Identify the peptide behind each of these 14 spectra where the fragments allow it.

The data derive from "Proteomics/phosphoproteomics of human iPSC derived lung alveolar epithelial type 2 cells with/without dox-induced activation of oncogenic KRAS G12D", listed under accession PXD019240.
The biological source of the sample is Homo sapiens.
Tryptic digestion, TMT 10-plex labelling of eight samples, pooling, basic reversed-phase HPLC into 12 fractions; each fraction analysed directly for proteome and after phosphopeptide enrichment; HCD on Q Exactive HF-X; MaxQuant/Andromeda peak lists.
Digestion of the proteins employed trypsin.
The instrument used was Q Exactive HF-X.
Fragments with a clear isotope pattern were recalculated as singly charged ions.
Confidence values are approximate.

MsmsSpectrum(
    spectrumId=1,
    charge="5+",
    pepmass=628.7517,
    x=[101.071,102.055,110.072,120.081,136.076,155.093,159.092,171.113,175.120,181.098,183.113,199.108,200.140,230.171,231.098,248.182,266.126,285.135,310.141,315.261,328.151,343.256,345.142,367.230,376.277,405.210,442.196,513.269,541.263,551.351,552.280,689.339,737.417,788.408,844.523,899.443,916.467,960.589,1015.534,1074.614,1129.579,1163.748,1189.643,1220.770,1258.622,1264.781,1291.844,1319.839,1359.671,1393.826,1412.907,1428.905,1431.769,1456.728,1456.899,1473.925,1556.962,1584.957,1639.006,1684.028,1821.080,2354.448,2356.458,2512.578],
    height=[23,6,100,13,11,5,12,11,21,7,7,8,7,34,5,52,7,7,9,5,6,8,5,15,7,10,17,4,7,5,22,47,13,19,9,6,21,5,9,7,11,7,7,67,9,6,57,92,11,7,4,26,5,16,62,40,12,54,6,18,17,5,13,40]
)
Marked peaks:
- 175.120: y1 +R
- 1074.614: y7
- 1189.643: y8 +D
- 1431.769: y10 +EL
- 367.230: b1 +(tmt)-H
- 551.351: b3 +LA
- 737.417: b5 +GE
- 1264.781: b8 +VAK(tmt)
- 1393.826: b9 +E
- 101.071: imm. Q
- 102.055: imm. E
- 110.072: imm. H
- 159.092: imm. W
- 230.171: cleaved tag
Putative peptide: (tmt)-HLAGEVAK(tmt)EWQELDDAEK(tmt)VQR isolated at M+1
Confidence: 90%
PTMs: a TMT 6/10/11-plex tag on the N-terminus, a TMT 6/10/11-plex tag on K8 and a TMT 6/10/11-plex tag on K18; Calculated monoisotopic mass: 3137.7078 Da

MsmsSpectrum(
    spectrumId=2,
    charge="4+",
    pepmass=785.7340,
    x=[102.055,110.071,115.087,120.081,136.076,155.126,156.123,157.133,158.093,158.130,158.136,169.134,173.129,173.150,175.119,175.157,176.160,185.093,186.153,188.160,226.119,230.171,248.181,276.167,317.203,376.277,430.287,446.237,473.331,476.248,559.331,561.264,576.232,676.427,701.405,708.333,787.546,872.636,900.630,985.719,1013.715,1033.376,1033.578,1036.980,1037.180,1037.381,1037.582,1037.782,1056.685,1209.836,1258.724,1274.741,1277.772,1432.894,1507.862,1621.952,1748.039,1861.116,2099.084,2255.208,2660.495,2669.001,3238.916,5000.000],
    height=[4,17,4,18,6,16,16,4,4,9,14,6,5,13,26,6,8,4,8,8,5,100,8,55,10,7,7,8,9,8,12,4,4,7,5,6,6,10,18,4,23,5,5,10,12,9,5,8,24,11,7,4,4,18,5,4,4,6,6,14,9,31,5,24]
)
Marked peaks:
- 376.277: y1 +K(tmt)
- 473.331: y2 +P
- 1056.685: y5 +PEK(tmt)
- 787.546: b3 +(tmt)-VK(tmt)T
- 900.630: b4 +L
- 1013.715: b5 +L
- 1209.836: b7 +PV
- 872.636: a4
- 985.719: a5
- 102.055: imm. E
- 120.081: imm. F
- 230.171: cleaved tag
Putative peptide: (tmt)-VK(tmt)TLLPVPSFEDVSIPEK(tmt)PK(tmt)
Confidence: 90%
PTMs: a TMT 6/10/11-plex tag on the N-terminus, a TMT 6/10/11-plex tag on K2, a TMT 6/10/11-plex tag on K18 and a TMT 6/10/11-plex tag on K20; Calculated monoisotopic mass: 3138.9079 Da; Mass error: -0.3 ppm

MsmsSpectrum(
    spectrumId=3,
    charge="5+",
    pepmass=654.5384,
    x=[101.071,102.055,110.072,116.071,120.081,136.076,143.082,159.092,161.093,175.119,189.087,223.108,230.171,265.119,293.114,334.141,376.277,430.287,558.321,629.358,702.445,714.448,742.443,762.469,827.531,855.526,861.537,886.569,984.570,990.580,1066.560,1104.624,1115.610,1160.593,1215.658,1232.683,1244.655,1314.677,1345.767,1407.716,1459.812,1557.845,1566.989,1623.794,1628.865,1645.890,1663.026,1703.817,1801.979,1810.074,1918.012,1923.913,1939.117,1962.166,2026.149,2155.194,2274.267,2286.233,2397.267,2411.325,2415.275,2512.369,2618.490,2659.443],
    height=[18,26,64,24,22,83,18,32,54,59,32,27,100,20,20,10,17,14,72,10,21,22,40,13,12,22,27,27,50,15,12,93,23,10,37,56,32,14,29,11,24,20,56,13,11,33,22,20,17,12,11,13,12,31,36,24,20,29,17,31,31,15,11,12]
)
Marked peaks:
- 175.119: y1 +R
- 762.469: y4 +TK(tmt)E
- 861.537: y5 +V
- 990.580: y6 +E
- 1104.624: y7 +N
- 1232.683: y8 +Q
- 1345.767: y9 +L
- 1459.812: y10 +N
- 1645.890: y11 +W
- 1801.979: y13 +GV
- 2274.267: y15 +K(tmt)D
- 2411.325: y16 +H
- 2512.369: y17 +T
- 2659.443: y18 +F
- 189.087: b2 +TS
- 1623.794: b12
- 1923.913: b14 +WN
- 1215.658: y8-NH3
- 1628.865: y11-NH3
- 334.141: b3-H2O
- 161.093: a2
- 265.119: internal YE-CO
- 293.114: internal YE
- 101.071: imm. Q
- 102.055: imm. E
- 110.072: imm. H
- 120.081: imm. F
- 136.076: imm. Y
- 159.092: imm. W
- 230.171: cleaved tag
Putative peptide: TSYEEFTHK(tmt)DGVWNLQNEVTK(tmt)ER
Confidence: 99%
PTMs: a TMT 6/10/11-plex tag on K9 and a TMT 6/10/11-plex tag on K21; Calculated monoisotopic mass: 3267.6566 Da; Mass error: -0.3 ppm

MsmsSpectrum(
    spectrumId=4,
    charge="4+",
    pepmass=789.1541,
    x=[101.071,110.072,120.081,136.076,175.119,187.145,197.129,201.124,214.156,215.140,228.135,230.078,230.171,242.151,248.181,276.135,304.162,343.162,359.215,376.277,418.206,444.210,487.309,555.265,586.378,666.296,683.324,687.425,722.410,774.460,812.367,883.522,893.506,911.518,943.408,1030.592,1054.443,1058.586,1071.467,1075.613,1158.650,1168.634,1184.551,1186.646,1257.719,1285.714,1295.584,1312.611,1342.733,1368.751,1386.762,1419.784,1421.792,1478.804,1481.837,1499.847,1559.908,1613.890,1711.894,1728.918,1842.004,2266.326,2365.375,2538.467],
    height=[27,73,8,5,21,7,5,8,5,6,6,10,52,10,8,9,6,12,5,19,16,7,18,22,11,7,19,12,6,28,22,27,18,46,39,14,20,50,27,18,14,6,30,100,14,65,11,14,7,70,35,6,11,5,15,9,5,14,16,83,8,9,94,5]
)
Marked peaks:
- 175.119: y1 +R
- 304.162: y2 +E
- 418.206: y3 +N
- 555.265: y4 +H
- 683.324: y5 +Q
- 812.367: y6 +E
- 943.408: y7 +M
- 1071.467: y8 +Q
- 1184.551: y9 +L
- 1312.611: y10 +Q
- 487.309: b2 +K(tmt)E
- 586.378: b3 +V
- 687.425: b4 +T
- 774.460: b5 +S
- 911.518: b6 +H
- 1058.586: b7 +F
- 1186.646: b8 +Q
- 1285.714: b9 +V
- 1386.762: b10 +T
- 1499.847: b11 +L
- 1613.890: b12 +N
- 1728.918: b13 +D
- 1842.004: b14 +I
- 666.296: y5-NH3
- 1054.443: y8-NH3
- 1295.584: y10-NH3
- 893.506: b6-H2O
- 1168.634: b8-H2O
- 1368.751: b10-H2O
- 1481.837: b11-H2O
- 1711.894: b13-NH3
- 883.522: a6
- 1030.592: a7
- 1158.650: a8
- 1257.719: a9
- 187.145: internal TL-CO
- 197.129: internal TL-H2O
- 201.124: internal VT
- 214.156: internal IQ-CO
- 215.140: internal TL
- 228.135: internal QV
- 230.078: internal ND
- 242.151: internal IQ
- 276.135: internal FQ
- 343.162: internal LND
- 444.210: internal TLND
- 101.071: imm. Q
- 110.072: imm. H
- 120.081: imm. F
- 230.171: cleaved tag
Putative peptide: K(tmt)EVTSHFQVTLNDIQLQMEQHNER
Confidence: 98%
PTMs: a TMT 6/10/11-plex tag on K1; Calculated monoisotopic mass: 3152.5876 Da; Mass error: -0.1 ppm

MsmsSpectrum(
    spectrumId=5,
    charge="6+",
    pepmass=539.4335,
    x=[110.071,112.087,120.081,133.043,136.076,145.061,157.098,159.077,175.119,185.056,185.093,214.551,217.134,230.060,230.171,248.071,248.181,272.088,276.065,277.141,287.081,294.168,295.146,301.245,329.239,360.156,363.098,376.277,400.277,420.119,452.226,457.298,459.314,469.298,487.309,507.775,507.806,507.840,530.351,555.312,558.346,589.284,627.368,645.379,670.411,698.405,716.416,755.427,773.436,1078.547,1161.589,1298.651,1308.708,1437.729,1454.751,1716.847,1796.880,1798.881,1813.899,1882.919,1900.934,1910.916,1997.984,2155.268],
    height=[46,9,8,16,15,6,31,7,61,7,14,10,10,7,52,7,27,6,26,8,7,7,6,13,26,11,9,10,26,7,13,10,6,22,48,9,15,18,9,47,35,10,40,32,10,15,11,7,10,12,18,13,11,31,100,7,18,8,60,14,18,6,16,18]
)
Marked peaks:
- 175.119: y1 +R
- 555.312: y4 +SHR
- 1161.589: y10
- 1454.751: y12 +HR
- 1716.847: y14 +FN(deam)
- 1813.899: y15 +P
- 1900.934: y16 +S
- 1997.984: y17 +P
- 329.239: b1 +(tmt)-V
- 400.277: b2 +A
- 487.309: b3 +S
- 558.346: b4 +A
- 645.379: b5 +S
- 716.416: b6 +A
- 773.436: b7 +G
- 1437.729: y12-NH3
- 1796.880: y15-NH3
- 1882.919: y16-H2O
- 469.298: b3-H2O
- 627.368: b5-H2O
- 698.405: b6-H2O
- 755.427: b7-H2O
- 301.245: a1
- 459.314: a3
- 530.351: a4
- 145.061: internal GS
- 157.098: internal PS-CO
- 159.077: internal AS
- 185.093: internal PS
- 230.060: internal SC(cam)-H2O
- 248.071: internal SC(cam)
- 276.065: internal C(cam)D
- 294.168: internal HR
- 360.156: internal PFN(deam)
- 363.098: internal SC(cam)D
- 420.119: internal GSC(cam)D
- 110.071: imm. H
- 112.087: imm. R-NH3
- 120.081: imm. F
- 133.043: imm. C(cam)
- 230.171: cleaved tag
Putative peptide: (tmt)-VASASAGSC(cam)DVPSPFN(deam)HRPGSHLDSHRR
Confidence: 98%
PTMs: a TMT 6/10/11-plex tag on the N-terminus, carbamidomethylation on C9 and deamidation on N16; Calculated monoisotopic mass: 3230.5591 Da; Mass error: -0.5 ppm

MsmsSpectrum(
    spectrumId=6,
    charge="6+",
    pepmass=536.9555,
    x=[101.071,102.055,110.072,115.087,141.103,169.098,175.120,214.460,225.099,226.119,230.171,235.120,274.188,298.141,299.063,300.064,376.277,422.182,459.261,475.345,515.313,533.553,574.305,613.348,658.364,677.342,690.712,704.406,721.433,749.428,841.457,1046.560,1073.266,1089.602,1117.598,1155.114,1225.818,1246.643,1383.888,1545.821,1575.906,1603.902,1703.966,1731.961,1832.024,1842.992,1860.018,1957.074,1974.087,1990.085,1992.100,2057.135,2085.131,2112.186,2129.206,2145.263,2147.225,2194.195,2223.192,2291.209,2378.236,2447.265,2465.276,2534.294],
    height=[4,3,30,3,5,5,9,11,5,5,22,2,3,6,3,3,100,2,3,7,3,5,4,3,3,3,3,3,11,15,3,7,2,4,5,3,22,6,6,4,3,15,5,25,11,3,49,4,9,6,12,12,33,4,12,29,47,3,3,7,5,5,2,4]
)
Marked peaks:
- 376.277: y1 +K(tmt)
- 475.345: y2 +V
- 515.313: b2 +(tmt)-RE
- 749.428: b4 +PH
- 459.261: b6++ +PA
- 1046.560: b7 +E
- 1117.598: b8 +A
- 1246.643: b9 +E
- 1603.902: b10 +K(tmt)
- 1731.961: b11 +Q
- 1860.018: b12 +Q
- 1957.074: b13 +P
- 2085.131: b14 +Q
- 1155.114: b16++ +HS
- 1842.992: b12-NH3
- 2291.209: b16-H2O
- 2378.236: b17-H2O
- 2465.276: b18-H2O
- 721.433: a4
- 1089.602: a8
- 1575.906: a10
- 1703.966: a11
- 1832.024: a12
- 2057.135: a14
- 141.103: internal PA-CO
- 169.098: internal PA
- 225.099: internal HS
- 226.119: internal QP
- 235.120: internal PH
- 298.141: internal PAE
- 101.071: imm. Q
- 102.055: imm. E
- 110.072: imm. H
- 230.171: cleaved tag
Putative peptide: (tmt)-REPHPAEAEK(tmt)QQPQHSSSSN(deam)GVK(tmt)
Confidence: 90%
PTMs: a TMT 6/10/11-plex tag on the N-terminus, a TMT 6/10/11-plex tag on K10, deamidation on N20 and a TMT 6/10/11-plex tag on K23; Calculated monoisotopic mass: 3215.6892 Da; Mass error: +0.0 ppm

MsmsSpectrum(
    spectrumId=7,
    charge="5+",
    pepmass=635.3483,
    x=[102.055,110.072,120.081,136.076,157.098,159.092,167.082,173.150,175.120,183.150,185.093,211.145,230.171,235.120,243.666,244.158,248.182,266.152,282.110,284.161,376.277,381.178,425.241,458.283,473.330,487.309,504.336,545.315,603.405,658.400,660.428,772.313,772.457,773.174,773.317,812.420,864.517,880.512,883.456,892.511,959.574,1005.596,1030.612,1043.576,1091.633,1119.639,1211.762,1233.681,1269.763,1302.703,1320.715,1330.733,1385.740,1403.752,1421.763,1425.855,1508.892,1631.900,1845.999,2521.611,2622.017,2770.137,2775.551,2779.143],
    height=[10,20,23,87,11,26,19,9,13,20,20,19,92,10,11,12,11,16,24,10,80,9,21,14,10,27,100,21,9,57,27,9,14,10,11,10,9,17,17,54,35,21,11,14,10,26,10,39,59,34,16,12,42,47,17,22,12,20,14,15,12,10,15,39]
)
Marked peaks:
- 376.277: y1 +K(tmt)
- 504.336: y2 +Q
- 603.405: y3 +V
- 660.428: y4 +G
- 880.512: y6 +GY
- 1043.576: y7 +Y
- 458.283: b2 +(tmt)-ID
- 545.315: b3 +S
- 658.400: b4 +I
- 892.511: b6 +PH
- 1005.596: b7 +L
- 1119.639: b8 +N
- 1233.681: b9 +N
- 1320.715: b10 +S
- 1421.763: b11 +T
- 1631.900: b13 +PL
- 1845.999: b15 +VD
- 487.309: y2-NH3
- 244.158: y2-NH3++
- 1302.703: b10-H2O
- 1403.752: b11-H2O
- 864.517: a6
- 157.098: internal GV
- 167.082: internal PS-H2O
- 183.150: internal IP-CO
- 185.093: internal PS
- 211.145: internal IP
- 235.120: internal PH
- 266.152: internal PSV-H2O
- 284.161: internal PSV
- 425.241: internal PLVD
- 110.072: imm. H
- 136.076: imm. Y
- 230.171: cleaved tag
Putative peptide: (tmt)-IDSIPHLNNSTPLVDPSVYGYGVQK(tmt) isolated at M+1
Confidence: 99%
PTMs: a TMT 6/10/11-plex tag on the N-terminus and a TMT 6/10/11-plex tag on K25; Calculated monoisotopic mass: 3170.7018 Da

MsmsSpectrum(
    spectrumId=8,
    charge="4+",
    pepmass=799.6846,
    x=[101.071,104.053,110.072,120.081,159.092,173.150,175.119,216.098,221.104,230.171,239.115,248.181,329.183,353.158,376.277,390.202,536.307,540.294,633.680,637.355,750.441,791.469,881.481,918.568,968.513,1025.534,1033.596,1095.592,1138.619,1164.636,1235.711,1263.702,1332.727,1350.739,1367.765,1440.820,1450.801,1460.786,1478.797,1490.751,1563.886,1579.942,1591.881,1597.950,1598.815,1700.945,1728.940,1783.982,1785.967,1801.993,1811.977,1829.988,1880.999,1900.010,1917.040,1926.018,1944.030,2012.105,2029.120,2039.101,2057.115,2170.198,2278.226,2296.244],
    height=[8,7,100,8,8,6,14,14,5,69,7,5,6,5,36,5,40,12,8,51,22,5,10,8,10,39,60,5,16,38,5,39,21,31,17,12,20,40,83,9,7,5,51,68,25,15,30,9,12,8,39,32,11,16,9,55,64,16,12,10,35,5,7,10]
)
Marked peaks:
- 376.277: y1 +K(tmt)
- 536.307: y2 +C(cam)
- 637.355: y3 +T
- 750.441: y4 +L
- 881.481: y5 +M
- 968.513: y6 +S
- 1025.534: y7 +G
- 1138.619: y8 +L
- 918.568: b4
- 1033.596: b5 +D
- 1164.636: b6 +M
- 1263.702: b7 +V
- 1350.739: b8 +S
- 1478.797: b9 +Q
- 1591.881: b10 +L
- 1728.940: b11 +H
- 1829.988: b12 +T
- 1944.030: b13 +N
- 2057.115: b14 +L
- 2170.198: b15 +L
- 1332.727: b8-H2O
- 1460.786: b9-H2O
- 1811.977: b12-H2O
- 1926.018: b13-H2O
- 2039.101: b14-H2O
- 2296.244: b17-H2O
- 1235.711: a7
- 1450.801: a9
- 1563.886: a10
- 1700.945: a11
- 1801.993: a12
- 2029.120: a14
- 216.098: internal SQ
- 221.104: internal HT-H2O
- 239.115: internal HT
- 329.183: internal SQL
- 353.158: internal HTN
- 101.071: imm. Q
- 104.053: imm. M
- 110.072: imm. H
- 230.171: cleaved tag
Putative peptide: (tmt)-TK(tmt)TEDMVSQLHTNLLGSMLTC(cam)K(tmt) isolated at M+1
Confidence: 99%
PTMs: a TMT 6/10/11-plex tag on the N-terminus, a TMT 6/10/11-plex tag on K2, carbamidomethylation on C21 and a TMT 6/10/11-plex tag on K22; Calculated monoisotopic mass: 3193.7118 Da

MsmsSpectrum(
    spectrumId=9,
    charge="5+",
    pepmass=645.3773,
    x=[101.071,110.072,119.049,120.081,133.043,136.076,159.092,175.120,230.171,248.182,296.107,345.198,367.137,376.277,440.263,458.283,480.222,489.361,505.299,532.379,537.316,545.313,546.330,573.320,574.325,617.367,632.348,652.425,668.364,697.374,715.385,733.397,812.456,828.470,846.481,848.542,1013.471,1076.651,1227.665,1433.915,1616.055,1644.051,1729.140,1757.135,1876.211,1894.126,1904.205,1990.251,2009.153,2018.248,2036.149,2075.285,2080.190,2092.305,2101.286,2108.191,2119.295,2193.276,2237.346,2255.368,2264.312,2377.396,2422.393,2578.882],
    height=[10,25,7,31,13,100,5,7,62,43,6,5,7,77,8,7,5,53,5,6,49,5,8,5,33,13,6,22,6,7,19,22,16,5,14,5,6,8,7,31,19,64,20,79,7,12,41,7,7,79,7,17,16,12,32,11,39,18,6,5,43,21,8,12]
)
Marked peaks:
- 376.277: y1 +K(tmt)
- 489.361: y2 +L
- 652.425: y3 +Y
- 812.456: y4 +C(cam)
- 848.542: b3 +(tmt)-K(tmt)FN
- 1076.651: b5 +VE
- 1433.915: b6 +K(tmt)
- 1644.051: b8 +PL
- 1757.135: b9 +I
- 1904.205: b10 +F
- 2018.248: b11 +N
- 2119.295: b12 +T
- 2101.286: b12-H2O
- 1616.055: a8
- 1729.140: a9
- 1876.211: a10
- 1990.251: a11
- 101.071: imm. Q
- 120.081: imm. F
- 133.043: imm. C(cam)
- 136.076: imm. Y
- 230.171: cleaved tag
Putative peptide: (tmt)-K(tmt)FNVEK(tmt)PLIFNTYQC(cam)YLK(tmt) isolated at M+1
Confidence: 99%
PTMs: a TMT 6/10/11-plex tag on the N-terminus, a TMT 6/10/11-plex tag on K1, a TMT 6/10/11-plex tag on K6, carbamidomethylation on C15 and a TMT 6/10/11-plex tag on K18; Calculated monoisotopic mass: 3220.8494 Da

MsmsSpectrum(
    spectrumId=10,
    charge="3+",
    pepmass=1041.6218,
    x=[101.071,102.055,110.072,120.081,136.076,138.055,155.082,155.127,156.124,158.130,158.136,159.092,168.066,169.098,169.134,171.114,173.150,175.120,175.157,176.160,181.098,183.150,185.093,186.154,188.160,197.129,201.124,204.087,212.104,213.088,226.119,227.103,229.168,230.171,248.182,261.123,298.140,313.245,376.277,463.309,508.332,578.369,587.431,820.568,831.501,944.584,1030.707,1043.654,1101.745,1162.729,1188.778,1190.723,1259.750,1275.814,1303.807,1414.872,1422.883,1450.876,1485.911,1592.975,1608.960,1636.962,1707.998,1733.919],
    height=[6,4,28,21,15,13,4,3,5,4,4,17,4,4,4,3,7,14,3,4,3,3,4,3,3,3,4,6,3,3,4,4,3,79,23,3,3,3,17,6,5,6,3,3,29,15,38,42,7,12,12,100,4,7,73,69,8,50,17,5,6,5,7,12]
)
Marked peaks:
- 376.277: y1 +K(tmt)
- 463.309: y2 +S
- 820.568: y3 +K(tmt)
- 1030.707: y5 +PL
- 1101.745: y6 +A
- 1188.778: y7 +S
- 1414.872: y9 +PE
- 1485.911: y10 +A
- 587.431: b1 +(tmt)-K(tmt)
- 831.501: b3 +ED
- 944.584: b4 +L
- 1043.654: b5 +V
- 1190.723: b6 +F
- 1303.807: b7 +I
- 1450.876: b8 +F
- 1636.962: b9 +W
- 1707.998: b10 +A
- 1162.729: a6
- 1275.814: a7
- 1422.883: a8
- 1608.960: a9
- 169.098: internal AP
- 227.103: internal PE
- 298.140: internal APE
- 102.055: imm. E
- 120.081: imm. F
- 159.092: imm. W
- 230.171: cleaved tag
Putative peptide: (tmt)-K(tmt)EDLVFIFWAPESAPLK(tmt)SK(tmt) isolated at M+1
Confidence: 99%
PTMs: a TMT 6/10/11-plex tag on the N-terminus, a TMT 6/10/11-plex tag on K1, a TMT 6/10/11-plex tag on K17 and a TMT 6/10/11-plex tag on K19; Calculated monoisotopic mass: 3120.8399 Da

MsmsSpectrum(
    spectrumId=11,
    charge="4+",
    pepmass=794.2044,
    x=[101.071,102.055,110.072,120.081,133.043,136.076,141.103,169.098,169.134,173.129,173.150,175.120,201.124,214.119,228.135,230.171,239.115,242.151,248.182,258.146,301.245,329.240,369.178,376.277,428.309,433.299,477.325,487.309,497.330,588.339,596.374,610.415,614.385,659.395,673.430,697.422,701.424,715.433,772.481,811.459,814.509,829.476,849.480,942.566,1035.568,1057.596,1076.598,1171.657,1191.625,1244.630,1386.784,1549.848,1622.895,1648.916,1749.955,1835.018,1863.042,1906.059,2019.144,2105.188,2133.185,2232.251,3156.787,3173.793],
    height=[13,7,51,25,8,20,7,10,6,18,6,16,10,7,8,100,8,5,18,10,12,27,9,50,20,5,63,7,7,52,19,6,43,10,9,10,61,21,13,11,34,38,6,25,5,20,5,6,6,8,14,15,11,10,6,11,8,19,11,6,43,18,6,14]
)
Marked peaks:
- 376.277: y1 +K(tmt)
- 477.325: y2 +T
- 614.385: y3 +H
- 715.433: y4 +T
- 829.476: y5 +N
- 329.240: b1 +(tmt)-V
- 428.309: b2 +V
- 588.339: b3 +C(cam)
- 701.424: b4 +L
- 814.509: b5 +I
- 942.566: b6 +Q
- 1057.596: b7 +N(deam)
- 1835.018: b12
- 1906.059: b13 +A
- 2019.144: b14 +L
- 2133.185: b15 +N
- 2232.251: b16 +V
- 596.374: y3-H2O
- 697.422: y4-H2O
- 811.459: y5-H2O
- 1171.657: y17-H2O++
- 301.245: a1
- 673.430: a4
- 2105.188: a15
- 3173.793: precursor
- 214.119: internal NV
- 228.135: internal LN
- 239.115: internal TH
- 242.151: internal IQ
- 487.309: internal K(tmt)E
- 101.071: imm. Q
- 102.055: imm. E
- 110.072: imm. H
- 120.081: imm. F
- 133.043: imm. C(cam)
- 230.171: cleaved tag
Putative peptide: (tmt)-VVC(cam)LIQN(deam)GSFK(tmt)EALNVINTHTK(tmt)
Confidence: 95%
PTMs: a TMT 6/10/11-plex tag on the N-terminus, carbamidomethylation on C3, deamidation on N7, a TMT 6/10/11-plex tag on K11 and a TMT 6/10/11-plex tag on K22; Calculated monoisotopic mass: 3172.7887 Da; Mass error: -0.1 ppm

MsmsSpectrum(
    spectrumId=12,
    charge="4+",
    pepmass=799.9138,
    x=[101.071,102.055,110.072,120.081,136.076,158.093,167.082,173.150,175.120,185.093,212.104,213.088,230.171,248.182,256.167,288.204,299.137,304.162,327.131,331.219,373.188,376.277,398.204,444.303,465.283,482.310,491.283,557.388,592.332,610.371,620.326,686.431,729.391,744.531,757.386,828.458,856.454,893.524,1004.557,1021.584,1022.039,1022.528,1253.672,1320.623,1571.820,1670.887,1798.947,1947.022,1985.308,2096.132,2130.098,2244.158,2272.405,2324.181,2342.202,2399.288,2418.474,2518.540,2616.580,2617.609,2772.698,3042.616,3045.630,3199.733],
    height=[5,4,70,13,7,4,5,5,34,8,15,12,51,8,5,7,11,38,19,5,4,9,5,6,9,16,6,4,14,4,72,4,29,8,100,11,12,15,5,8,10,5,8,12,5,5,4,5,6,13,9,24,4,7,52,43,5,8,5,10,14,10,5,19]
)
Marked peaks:
- 175.120: y1 +R
- 288.204: y2 +L
- 482.310: y4 +PP
- 610.371: y5 +Q
- 893.524: y8 +PSV
- 1021.584: y9 +Q
- 1571.820: y15
- 1670.887: y16 +V
- 1798.947: y17 +Q
- 1022.039: y19++ +PF
- 2130.098: y20 +S
- 2244.158: y21 +N
- 491.283: b3 +(tmt)-FGG
- 620.326: b4 +E
- 757.386: b5 +H
- 856.454: b6 +V
- 158.093: y1-NH3
- 465.283: y4-NH3
- 1004.557: y9-NH3
- 2324.181: y22-NH3
- 592.332: a4
- 729.391: a5
- 828.458: a6
- 167.082: internal SP-H2O
- 185.093: internal SP
- 212.104: internal PN
- 256.167: internal ALA
- 299.137: internal PNS
- 373.188: internal PFQ
- 398.204: internal VPNS
- 101.071: imm. Q
- 102.055: imm. E
- 110.072: imm. H
- 120.081: imm. F
- 230.171: cleaved tag
Putative peptide: (tmt)-FGGEHVPNSPFQVTALAGDQPSVQPPLR plus a sodium ion in place of a proton (+21.982 Da), site not determined
Confidence: 90%

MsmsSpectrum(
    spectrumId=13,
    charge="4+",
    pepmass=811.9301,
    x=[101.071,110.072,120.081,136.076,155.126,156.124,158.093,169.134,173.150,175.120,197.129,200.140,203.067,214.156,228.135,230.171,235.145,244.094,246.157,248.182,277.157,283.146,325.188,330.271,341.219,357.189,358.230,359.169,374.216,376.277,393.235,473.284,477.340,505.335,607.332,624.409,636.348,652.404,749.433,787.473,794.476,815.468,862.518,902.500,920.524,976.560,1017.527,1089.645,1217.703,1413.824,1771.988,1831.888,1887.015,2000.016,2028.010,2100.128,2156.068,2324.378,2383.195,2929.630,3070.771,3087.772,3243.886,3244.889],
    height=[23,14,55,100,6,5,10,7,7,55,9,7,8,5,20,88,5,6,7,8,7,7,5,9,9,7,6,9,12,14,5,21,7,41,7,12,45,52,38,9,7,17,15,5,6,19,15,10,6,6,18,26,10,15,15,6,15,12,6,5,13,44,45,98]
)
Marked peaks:
- 175.120: y1 +R
- 246.157: y2 +A
- 374.216: y3 +Q
- 473.284: y4 +V
- 636.348: y5 +Y
- 749.433: y6 +L
- 862.518: y7 +L
- 976.560: y8 +N
- 1089.645: y9 +L
- 1217.703: y10 +Q
- 1413.824: y12 +PV
- 1771.988: y15 +SRD
- 1887.015: y16 +D
- 2100.128: y18 +NV
- 505.335: b2 +K(tmt)F
- 652.404: b3 +F
- 815.468: b4 +Y
- 902.500: b5 +S
- 1017.527: b6 +D
- 1831.888: b13
- 2028.010: b15 +PV
- 2156.068: b16 +Q
- 2383.195: b18 +LN
- 158.093: y1-NH3
- 357.189: y3-NH3
- 330.271: a1
- 477.340: a2
- 624.409: a3
- 787.473: a4
- 2000.016: a15
- 169.134: internal PV-CO
- 197.129: internal PV
- 200.140: internal VQ-CO
- 203.067: internal SD
- 228.135: internal VQ
- 244.094: internal DQ
- 277.157: internal LY
- 325.188: internal PVQ
- 341.219: internal VQL
- 359.169: internal DSR
- 101.071: imm. Q
- 120.081: imm. F
- 136.076: imm. Y
- 230.171: cleaved tag
Putative peptide: K(tmt)FFYSDQNVDSRDPVQLNLLYVQAR
Confidence: 75%
Competing matches: (tmt)-KFFYSDQNVDSRDPVQLNLLYVQAR - 25%

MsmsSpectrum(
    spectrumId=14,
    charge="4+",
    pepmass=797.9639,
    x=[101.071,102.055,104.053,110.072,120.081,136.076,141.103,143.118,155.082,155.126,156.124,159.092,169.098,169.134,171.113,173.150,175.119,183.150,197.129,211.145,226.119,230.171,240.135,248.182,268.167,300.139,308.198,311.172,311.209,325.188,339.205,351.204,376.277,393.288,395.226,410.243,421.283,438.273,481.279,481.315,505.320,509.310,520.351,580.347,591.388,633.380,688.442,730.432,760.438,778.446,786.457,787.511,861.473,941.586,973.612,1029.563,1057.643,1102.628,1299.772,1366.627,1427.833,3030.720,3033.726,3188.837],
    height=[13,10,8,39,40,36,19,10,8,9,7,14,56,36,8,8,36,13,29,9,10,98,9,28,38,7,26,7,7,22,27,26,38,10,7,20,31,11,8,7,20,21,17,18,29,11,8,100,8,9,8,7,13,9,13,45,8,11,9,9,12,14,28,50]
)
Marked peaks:
- 376.277: y1 +K(tmt)
- 505.320: y2 +E
- 633.380: y3 +Q
- 730.432: y4 +P
- 861.473: y5 +M
- 1029.563: y7 +PA
- 169.098: b2 +AP
- 240.135: b3 +A
- 339.205: b4 +V
- 410.243: b5 +A
- 509.310: b6 +V
- 580.347: b7 +A
- 778.446: b9 +PT
- 1102.628: b12 +PVQ
- 760.438: b9-H2O
- 141.103: a2
- 311.209: a4
- 481.315: a6
- 3188.837: precursor
- 268.167: internal PAV
- 300.139: internal PAM
- 308.198: internal PPI
- 325.188: internal PVQ
- 421.283: internal PPII
- 438.273: internal PAVAV
- 520.351: internal PPIIV
- 591.388: internal PPIIVA
- 101.071: imm. Q
- 102.055: imm. E
- 104.053: imm. M
- 230.171: cleaved tag
Putative peptide: APAVAVAPTPVQPPIIVAPVATVPAMPQEK(tmt)
Confidence: 90%
PTMs: a TMT 6/10/11-plex tag on K30; Calculated monoisotopic mass: 3187.8246 Da; Mass error: +0.6 ppm